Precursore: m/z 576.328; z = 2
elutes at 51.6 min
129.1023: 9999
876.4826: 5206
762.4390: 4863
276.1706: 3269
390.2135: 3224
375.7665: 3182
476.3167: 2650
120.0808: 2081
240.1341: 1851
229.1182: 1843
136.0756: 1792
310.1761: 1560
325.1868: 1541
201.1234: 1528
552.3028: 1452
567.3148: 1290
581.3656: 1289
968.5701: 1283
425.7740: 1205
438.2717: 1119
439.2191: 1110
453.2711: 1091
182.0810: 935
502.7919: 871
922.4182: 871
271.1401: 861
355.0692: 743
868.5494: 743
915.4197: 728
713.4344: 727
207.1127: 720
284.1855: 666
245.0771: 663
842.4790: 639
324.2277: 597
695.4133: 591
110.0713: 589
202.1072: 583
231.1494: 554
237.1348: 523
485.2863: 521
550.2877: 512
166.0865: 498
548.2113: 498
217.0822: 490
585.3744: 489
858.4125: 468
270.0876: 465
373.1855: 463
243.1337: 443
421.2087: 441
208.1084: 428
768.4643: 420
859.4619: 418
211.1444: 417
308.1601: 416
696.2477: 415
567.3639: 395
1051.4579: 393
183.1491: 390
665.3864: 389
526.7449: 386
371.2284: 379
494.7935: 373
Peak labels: 182.08 y1; 310.18 y2; 439.22 y3; 552.30 y4; 665.39 y5; 762.44 y6; 876.48 y7; 502.79 y8 2+; 276.17 b2; 390.21 b3; 713.43 b6; 842.48 b7; 421.21 y3-H2O; 859.46 y7-NH3; 373.19 b3-NH3; 183.15 internal-PI-CO; 211.14 internal-PI; 243.13 internal-IE; 324.23 internal-PII; 325.19 internal-NPI; 371.23 internal-IEK; 438.27 internal-NPII; 453.27 internal-PIIE; 581.37 internal-PIIEK; 120.08 immonium F; 136.08 immonium Y
Peptide call: FKNPIIEKY
Certainty: 99%
Monoisotopic mass: 1150.6386 Da; Matched intensity: 47%; Bonds covered: 8 of 8; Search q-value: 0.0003; Precursor neutral mass: 1150.641 Da; Order taken from the database: none

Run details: Sample organism: Homo sapiens. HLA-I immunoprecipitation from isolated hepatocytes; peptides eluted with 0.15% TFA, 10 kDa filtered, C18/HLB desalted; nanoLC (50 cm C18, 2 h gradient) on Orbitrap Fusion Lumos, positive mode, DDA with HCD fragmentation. Recorded for this sample: extract: HLA-I bound peptides (immunoprecipitation). There was no protease digestion in this experiment. The spectra come from Orbitrap Fusion Lumos, and fragmentation was by HCD.